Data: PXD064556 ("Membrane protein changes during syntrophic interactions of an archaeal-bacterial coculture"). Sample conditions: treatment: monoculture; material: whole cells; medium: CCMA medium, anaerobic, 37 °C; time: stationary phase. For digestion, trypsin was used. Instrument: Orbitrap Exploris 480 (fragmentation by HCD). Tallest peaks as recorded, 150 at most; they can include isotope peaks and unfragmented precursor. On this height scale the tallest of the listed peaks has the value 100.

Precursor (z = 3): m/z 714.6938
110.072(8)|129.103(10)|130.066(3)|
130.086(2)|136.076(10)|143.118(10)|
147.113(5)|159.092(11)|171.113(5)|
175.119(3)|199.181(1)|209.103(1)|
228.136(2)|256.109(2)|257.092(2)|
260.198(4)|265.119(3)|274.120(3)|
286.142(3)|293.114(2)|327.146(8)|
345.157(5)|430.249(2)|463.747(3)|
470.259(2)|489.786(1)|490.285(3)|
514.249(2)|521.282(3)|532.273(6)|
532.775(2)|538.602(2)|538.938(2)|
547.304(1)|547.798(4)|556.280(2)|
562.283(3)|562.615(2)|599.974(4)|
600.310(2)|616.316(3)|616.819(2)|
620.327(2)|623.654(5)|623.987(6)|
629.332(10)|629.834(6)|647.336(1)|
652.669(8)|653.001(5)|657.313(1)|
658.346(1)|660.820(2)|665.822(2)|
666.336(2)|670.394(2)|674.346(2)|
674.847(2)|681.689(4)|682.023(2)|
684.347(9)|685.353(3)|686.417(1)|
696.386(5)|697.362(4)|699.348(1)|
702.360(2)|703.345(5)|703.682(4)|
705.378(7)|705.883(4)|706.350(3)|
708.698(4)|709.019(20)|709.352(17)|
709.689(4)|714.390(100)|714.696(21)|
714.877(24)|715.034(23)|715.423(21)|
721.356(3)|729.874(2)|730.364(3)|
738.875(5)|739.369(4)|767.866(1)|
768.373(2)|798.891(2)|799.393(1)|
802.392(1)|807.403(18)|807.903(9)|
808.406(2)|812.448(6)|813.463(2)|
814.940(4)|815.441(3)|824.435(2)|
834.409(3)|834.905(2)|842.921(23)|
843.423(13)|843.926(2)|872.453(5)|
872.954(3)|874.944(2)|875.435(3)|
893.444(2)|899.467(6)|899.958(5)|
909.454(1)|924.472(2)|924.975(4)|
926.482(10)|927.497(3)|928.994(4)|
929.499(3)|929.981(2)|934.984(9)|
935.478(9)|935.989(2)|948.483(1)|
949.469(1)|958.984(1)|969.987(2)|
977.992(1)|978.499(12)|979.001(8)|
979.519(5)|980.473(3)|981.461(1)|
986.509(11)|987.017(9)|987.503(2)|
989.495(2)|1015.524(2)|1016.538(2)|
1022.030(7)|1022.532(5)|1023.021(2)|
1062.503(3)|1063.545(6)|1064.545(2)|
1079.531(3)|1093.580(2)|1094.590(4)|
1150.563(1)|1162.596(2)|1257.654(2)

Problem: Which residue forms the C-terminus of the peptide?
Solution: Arginine, R.

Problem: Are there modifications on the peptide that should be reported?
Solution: No, there is none to report.

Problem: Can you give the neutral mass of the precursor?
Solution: By the relation M = (m/z − 1.00728) × 3, M is 2141.060 Da.

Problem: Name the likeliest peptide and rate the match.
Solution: WSAIAHENAVHNKYAQFR, probability 0.99

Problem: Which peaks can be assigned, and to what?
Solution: 842.921 -> y14^2+, 715.034 -> precursor^3+ 13C, 714.696 -> precursor^3+, 709.019 -> precursor-NH3^3+, 807.403 -> y13^2+, 709.352 -> precursor-NH3^3+ 13C, 843.423 -> y14^2+ 13C, 978.499 -> y17^2+, 159.092 -> imm(W), 926.482 -> y7, 143.118 -> int AV-CO, 136.076 -> imm(Y), 935.478 -> y16^2+ 13C, 684.347 -> y5, 934.984 -> y16^2+, 807.903 -> y13^2+ 13C, 327.146 -> b3-H2O, 110.072 -> imm(H), 979.001 -> y17^2+ 13C, 652.669 -> y17^3+, 1063.545 -> y8, 812.448 -> y6, 899.467 -> y15^2+, 532.273 -> y8^2+, 623.987 -> y16^3+ 13C, 171.113 -> int AV, 653.001 -> y17^3+ 13C, 623.654 -> y16^3+, 738.875 -> y12^2+, 345.157 -> b3, 708.698 -> precursor-H2O^3+, 599.974 -> y15^3+, 709.689 -> precursor-NH3^3+ 13C2, 521.282 -> y4, 1062.503 -> b10-NH3, 274.120 -> b2, 1079.531 -> b10, 175.119 -> y1, 980.473 -> b9, 730.364 -> y12-NH3^2+, 463.747 -> y7^2+, 685.353 -> y5 13C, 721.356 -> b13-NH3^2+, 834.409 -> y14-NH3^2+, 843.926 -> y14^2+ 13C2, 256.109 -> b2-H2O, 665.822 -> b12^2+, 969.987 -> y17-NH3^2+, 729.874 -> b13^2+, 808.406 -> y13^2+ 13C2, 532.775 -> y8^2+ 13C, 600.310 -> y15^3+ 13C, 1064.545 -> y8 13C, 674.346 -> y11^2+, 666.336 -> b6, 834.905 -> y14-NH3^2+ 13C, 674.847 -> y11^2+ 13C, 798.891 -> y13-NH3^2+, 657.313 -> b12-NH3^2+, 909.454 -> y7-NH3, 799.393 -> y13-NH3^2+ 13C, 209.103 -> int AH, 802.392 -> b14-H2O^2+